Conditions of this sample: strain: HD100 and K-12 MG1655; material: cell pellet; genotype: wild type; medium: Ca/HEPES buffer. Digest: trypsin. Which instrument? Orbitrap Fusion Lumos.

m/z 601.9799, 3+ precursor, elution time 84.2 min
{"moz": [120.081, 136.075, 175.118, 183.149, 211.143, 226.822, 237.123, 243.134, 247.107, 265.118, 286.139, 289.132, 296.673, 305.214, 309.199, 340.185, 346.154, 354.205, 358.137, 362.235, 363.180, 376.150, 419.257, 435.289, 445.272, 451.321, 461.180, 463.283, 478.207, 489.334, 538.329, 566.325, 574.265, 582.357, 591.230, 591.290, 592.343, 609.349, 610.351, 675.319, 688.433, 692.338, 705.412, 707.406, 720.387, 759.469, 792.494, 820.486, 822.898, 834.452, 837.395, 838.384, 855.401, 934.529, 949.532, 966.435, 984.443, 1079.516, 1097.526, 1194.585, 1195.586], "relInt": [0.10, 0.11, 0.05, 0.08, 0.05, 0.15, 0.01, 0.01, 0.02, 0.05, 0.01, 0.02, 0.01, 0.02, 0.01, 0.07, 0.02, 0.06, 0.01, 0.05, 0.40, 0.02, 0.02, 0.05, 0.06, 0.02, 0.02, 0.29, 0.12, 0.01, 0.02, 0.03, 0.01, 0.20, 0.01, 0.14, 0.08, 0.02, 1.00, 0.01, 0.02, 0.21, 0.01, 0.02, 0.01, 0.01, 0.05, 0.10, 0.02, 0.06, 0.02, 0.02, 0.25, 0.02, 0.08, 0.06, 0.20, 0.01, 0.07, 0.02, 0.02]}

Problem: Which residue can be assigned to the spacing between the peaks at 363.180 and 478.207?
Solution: Observed difference: 115.027. Matching residue: aspartate (D). Residue mass: 115.027.

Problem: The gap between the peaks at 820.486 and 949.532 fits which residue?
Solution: The residue matching the gap of 129.046 is glutamate (E), residue mass 129.043.

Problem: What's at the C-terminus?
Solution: Arginine, R.

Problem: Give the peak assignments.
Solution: {"175.118": "y1", "363.180": "y3", "478.207": "y4", "591.290": "y5", "692.338": "y6", "855.401": "y7", "984.443": "y8", "1097.526": "y9", "1194.585": "y10", "362.235": "b1", "463.283": "b2", "610.351": "b3", "707.406": "b4", "820.486": "b5", "949.532": "b6", "289.132": "y2-NH3", "346.154": "y3-NH3", "461.180": "y4-NH3", "574.265": "y5-NH3", "837.395": "y7-H2O", "966.435": "y8-H2O", "1079.516": "y9-H2O", "445.272": "b2-H2O", "592.343": "b3-H2O", "435.289": "a2", "582.357": "a3", "792.494": "a5", "183.149": "PL-CO internal", "211.143": "PL internal", "237.123": "YT-CO internal", "243.134": "LE internal", "247.107": "YT-H2O internal", "265.118": "YT internal", "286.139": "LDG internal", "340.185": "PLE internal", "120.081": "F immonium", "136.075": "Y immonium", "305.214": "cleaved tag", "1195.586": "y10 13C"}

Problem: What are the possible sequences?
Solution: (+304.21)-GTFPLEYTLDGMR [confident]

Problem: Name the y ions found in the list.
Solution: y1, y3, y4, y5, y6, y7, y8, y9 and y10.

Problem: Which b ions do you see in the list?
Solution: b1, b2, b3, b4, b5 and b6.

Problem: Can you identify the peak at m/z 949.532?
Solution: m/z 949.532 is assigned as b6, that is, the first 6 residues (GTFPLE), charge 1+.